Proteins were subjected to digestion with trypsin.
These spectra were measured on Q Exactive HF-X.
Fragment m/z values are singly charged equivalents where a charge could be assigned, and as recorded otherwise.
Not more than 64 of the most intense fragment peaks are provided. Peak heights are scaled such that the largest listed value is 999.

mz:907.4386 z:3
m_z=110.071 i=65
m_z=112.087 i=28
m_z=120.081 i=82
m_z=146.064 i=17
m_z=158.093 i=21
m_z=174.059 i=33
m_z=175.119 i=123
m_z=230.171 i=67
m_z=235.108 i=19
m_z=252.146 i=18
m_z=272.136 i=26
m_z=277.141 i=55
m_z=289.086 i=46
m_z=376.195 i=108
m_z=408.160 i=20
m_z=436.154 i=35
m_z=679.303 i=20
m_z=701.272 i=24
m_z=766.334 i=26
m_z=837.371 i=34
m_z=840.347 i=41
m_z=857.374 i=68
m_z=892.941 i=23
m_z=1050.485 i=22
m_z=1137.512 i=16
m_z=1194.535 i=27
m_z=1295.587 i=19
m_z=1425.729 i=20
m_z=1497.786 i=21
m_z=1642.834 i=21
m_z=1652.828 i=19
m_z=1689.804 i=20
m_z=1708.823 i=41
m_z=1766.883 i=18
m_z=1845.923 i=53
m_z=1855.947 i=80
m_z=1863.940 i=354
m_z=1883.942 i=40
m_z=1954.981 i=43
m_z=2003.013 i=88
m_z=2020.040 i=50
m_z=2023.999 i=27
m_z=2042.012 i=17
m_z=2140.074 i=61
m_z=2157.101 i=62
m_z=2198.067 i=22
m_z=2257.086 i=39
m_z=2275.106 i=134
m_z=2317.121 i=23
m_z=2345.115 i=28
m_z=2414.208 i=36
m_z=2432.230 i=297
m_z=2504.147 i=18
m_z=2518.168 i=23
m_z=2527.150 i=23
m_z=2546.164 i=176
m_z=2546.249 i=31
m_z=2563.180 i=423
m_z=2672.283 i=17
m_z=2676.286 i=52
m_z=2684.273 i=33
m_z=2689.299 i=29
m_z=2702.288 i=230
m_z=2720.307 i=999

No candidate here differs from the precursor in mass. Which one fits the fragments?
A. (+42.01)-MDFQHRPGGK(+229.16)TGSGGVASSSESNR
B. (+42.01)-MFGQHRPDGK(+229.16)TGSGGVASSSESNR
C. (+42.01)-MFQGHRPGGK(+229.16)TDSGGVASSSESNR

Option A. The counts of b and y ions that match are 25 for A, 18 for B and 14 for C.

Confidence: 0.99
Labelled peaks:
  175.119 y1
  376.195 y3
  679.303 y6
  766.334 y7
  837.371 y8
  1050.485 y11
  1137.512 y12
  1194.535 y13
  1295.587 y14
  1766.883 y17
  1863.940 y18
  2020.040 y19
  2157.101 y20
  2432.230 y22
  174.059 b1
  289.086 b2
  436.154 b3
  701.272 b5
  857.374 b6
  1425.729 b10
  892.941 b15(2+)
  1883.942 b16
  1954.981 b17
  2042.012 b18
  2345.115 b21
  158.093 y1-NH3
  272.136 y2-NH3
  1845.923 y18-H2O
  2003.013 y19-NH3
  2140.074 y20-NH3
  2414.208 y22-H2O
  840.347 b6-NH3
  2023.999 b18-H2O
  2198.067 b20-H2O
  146.064 a1
  408.160 a3
  1855.947 a16
  2317.121 a21
  2720.307 precursor
  110.071 imm. H
  112.087 imm. R-NH3
  120.081 imm. F
  230.171 intact tag